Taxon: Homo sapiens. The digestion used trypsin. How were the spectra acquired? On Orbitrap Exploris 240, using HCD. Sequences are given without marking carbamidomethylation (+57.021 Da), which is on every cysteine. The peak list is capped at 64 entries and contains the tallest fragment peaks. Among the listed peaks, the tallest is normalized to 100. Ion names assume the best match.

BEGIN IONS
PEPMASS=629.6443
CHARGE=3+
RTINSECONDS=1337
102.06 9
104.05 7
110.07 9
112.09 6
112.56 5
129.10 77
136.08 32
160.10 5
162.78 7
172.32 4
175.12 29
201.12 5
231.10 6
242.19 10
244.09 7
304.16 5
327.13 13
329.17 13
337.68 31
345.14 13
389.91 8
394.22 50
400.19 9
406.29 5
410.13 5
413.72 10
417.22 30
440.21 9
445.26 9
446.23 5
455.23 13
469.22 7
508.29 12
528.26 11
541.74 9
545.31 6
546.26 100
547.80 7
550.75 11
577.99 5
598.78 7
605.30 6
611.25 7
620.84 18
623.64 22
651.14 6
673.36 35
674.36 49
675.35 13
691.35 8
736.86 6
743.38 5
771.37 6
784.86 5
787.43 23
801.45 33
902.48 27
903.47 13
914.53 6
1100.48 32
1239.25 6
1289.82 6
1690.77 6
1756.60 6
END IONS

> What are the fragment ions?
175.12 = y1 +R | 417.22 = y3 +NQ | 546.26 = y4 +E | 674.36 = y5 +K | 337.68 = y5(2+) | 787.43 = y6 +L | 394.22 = y6(2+) | 902.48 = y7 +D | 598.78 = y9(2+) +YM | 244.09 = b2 +EN | 400.19 = b3 +R | 691.35 = b5 +KY | 1100.48 = b8 +YMD | 550.75 = b8(2+) | 528.26 = y4-H2O | 329.17 = y5-NH3(2+) | 541.74 = b8-H2O(2+) | 102.06 = a1 | 623.64 = prec-H2O(3+) | 242.19 = int. LK | 104.05 = M immonium | 112.09 = R-NH3 immonium | 136.08 = Y immonium

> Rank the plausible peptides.
1. ENRKYYMDLKENQR [99%]

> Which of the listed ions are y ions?
y1, y3, y4, y5, y6, y7 and y9.